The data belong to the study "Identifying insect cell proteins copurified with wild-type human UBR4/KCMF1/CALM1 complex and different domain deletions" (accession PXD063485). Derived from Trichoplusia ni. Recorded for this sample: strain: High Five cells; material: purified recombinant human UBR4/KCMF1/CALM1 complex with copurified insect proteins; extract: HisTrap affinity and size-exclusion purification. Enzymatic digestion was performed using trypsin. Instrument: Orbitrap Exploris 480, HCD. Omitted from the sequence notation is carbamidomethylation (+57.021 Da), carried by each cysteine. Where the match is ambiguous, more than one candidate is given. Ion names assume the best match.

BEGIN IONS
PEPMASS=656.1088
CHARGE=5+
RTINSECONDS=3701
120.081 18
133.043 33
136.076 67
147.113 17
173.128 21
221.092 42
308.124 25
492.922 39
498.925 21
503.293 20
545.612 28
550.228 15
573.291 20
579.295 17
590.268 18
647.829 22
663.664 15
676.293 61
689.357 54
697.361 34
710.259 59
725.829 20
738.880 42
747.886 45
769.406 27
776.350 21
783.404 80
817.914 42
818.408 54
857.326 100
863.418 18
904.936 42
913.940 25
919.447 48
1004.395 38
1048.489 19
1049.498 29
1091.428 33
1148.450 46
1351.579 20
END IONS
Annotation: 120.081 [F immonium]; 133.043 [C(cam) immonium]; 147.113 [y1]; 498.925 [b13+++]; 503.293 [y5]; 590.268 [y11++]; 647.829 [b11++]; 676.293 [y13++]; 689.357 [y7]; 697.361 [b12++]; 725.829 [y14++]; 738.880 [b13-H2O++]; 747.886 [b13++]; 776.350 [y15++]; 783.404 [b14++]; 863.418 [b15++]; 904.936 [b16-H2O++]; 913.940 [b16++]; 919.447 [y9]; 1048.489 [y10]; 1049.498 [b19++]; 1351.579 [y13]
Suggested sequence: SERGPPHMRVFVTACTVGDMETEGEGNGKK
Probability: 90%
Modified residues: only the fixed ones
Monoisotopic mass: 3275.5122 Da
Error: -1.4 ppm
Cleavages seen: 13 of 29
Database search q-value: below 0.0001
Source protein: Double-stranded RNA-binding protein Staufen homolog 2 (LOC113496517, A0A7E5VTG6)
Observed mass: 3275.508 Da
Order taken from the database: S1-F11, G18-D19, T22-E23, G24-E25, G26-K29